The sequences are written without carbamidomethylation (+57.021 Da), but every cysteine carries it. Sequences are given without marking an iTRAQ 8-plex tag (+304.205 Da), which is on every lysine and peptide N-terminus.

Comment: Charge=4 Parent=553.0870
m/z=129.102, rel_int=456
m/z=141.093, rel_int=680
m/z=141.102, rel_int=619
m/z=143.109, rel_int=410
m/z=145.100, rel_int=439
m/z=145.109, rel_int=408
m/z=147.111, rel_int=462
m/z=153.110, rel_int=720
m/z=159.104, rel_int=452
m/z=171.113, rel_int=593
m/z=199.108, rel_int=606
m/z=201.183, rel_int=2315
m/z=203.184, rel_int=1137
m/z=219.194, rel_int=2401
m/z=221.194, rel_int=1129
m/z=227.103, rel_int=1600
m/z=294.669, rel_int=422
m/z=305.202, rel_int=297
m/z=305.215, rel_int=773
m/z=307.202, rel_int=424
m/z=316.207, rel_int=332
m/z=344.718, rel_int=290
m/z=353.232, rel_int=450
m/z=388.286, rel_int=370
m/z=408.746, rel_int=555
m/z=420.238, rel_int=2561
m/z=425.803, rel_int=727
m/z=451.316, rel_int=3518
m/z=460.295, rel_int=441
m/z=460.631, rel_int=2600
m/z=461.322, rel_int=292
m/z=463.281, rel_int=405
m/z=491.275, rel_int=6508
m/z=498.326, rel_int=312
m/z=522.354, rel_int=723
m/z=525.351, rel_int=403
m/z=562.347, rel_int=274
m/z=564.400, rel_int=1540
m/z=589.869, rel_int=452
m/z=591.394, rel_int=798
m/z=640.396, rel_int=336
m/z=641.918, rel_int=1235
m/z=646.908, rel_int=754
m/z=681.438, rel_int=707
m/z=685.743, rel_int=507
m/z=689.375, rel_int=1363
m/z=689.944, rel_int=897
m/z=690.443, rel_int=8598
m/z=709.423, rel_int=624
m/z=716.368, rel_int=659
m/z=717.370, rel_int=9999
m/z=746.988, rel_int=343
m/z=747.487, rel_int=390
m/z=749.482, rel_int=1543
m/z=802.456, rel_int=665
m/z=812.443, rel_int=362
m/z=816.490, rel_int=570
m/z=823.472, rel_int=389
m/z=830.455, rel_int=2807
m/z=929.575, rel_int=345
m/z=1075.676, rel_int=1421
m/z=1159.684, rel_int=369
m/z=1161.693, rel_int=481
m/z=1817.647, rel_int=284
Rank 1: DAPELPTKGQIK
Match confidence: very strong, 99%
Chemical formula: C78[13C]21H169N24[15N]3O28
Theoretical neutral mass: 2208.3246 Da
Precursor error: -2.6 ppm
Backbone bonds with an ion: 9 of 11
Annotation: y1 at 451.316, y2 at 564.400, y4 at 749.482, y5++ at 591.394, y6++ at 641.918, y7++ at 690.443, y7+++ at 460.631, y8++ at 746.988, y8+++ at 498.326, b1 at 420.238, b2 at 491.275, b4 at 717.370, b5 at 830.455, b10++ at 823.472, y7-H2O++ at 681.438, b5-H2O at 812.443, a2 at 463.281, a4 at 689.375, a5 at 802.456, internal-PT-CO at 171.113, internal-PT at 199.108, internal-PE at 227.103, internal-PTKGQ at 816.490, internal-PTKGQI at 929.575, cleaved tag at 305.215, y8++ 13C at 747.487

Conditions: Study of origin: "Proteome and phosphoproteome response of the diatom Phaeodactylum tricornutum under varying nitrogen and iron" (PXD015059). The sample material stems from Phaeodactylum tricornutum. Acquired on LTQ Orbitrap Velos.